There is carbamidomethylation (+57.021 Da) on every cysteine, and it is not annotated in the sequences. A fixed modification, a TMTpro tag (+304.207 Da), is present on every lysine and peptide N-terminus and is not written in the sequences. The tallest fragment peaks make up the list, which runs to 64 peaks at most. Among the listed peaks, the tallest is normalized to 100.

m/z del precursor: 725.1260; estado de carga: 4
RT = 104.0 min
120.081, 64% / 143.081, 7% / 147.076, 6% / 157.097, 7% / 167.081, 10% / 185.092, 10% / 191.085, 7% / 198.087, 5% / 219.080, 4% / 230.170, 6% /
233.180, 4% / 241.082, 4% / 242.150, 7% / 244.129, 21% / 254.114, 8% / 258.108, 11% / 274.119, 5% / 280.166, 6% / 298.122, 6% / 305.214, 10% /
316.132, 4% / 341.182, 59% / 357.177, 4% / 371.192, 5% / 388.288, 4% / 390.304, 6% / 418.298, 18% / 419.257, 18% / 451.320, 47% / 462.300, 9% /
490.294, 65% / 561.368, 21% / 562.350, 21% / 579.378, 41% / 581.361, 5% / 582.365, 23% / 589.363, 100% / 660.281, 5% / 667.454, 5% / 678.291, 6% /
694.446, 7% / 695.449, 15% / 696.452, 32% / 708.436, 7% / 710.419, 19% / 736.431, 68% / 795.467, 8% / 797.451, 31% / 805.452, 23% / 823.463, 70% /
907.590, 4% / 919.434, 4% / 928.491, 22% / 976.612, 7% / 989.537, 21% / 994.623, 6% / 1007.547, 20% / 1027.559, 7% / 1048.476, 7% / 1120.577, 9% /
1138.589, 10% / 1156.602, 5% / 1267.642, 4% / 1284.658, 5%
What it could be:
1. NAVFSPSMFGSALQEVMSMQK | firm, 99%
Mods: only the fixed ones; Mass error: -1.2 ppm; Explained intensity: 74%; Bonds covered: 15 of 20; Source protein: Rho GTPase-activating protein 39 (Arhgap39, A6HSD4); Protein's organism: Rattus norvegicus; Neutral mass: 2896.475 Da
Peak annotations: {"F immonium": 120.081, "internal SP-CO": 157.097, "internal SP-H2O": 167.081, "internal SP": 185.092, "internal SM-CO": 191.085, "internal SM": 219.080, "internal LQ": 242.150, "internal QE": 258.108, "internal PSM-H2O": 298.122, "intact tag": 305.214, "internal PSM": 316.132, "internal QEV": 357.177, "internal LQE": 371.192, "b1": 419.257, "y1": 451.320, "a2": 462.300, "b2": 490.294, "a3": 561.368, "y2-NH3": 562.350, "y2": 579.378, "b3": 589.363, "a4": 708.436, "y3": 710.419, "b4": 736.431, "a5": 795.467, "y4": 797.451, "b5-H2O": 805.452, "b5": 823.463, "y5": 928.491, "b7-H2O": 989.537, "b7": 1007.547, "y6": 1027.559, "b8-H2O": 1120.577, "b8": 1138.589, "y7": 1156.602, "b9-H2O": 1267.642, "y8": 1284.658}

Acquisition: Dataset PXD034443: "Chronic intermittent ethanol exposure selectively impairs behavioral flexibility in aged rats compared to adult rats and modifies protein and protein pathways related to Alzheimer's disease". The sample analysed here came from Rattus norvegicus. Recorded for this sample: material: hippocampus; time: aged (70 weeks old at start); tmt mix: ethanol gavage and water gavage rats; fraction: 20. For digestion, trypsin was used. Spectra were acquired on Q Exactive HF.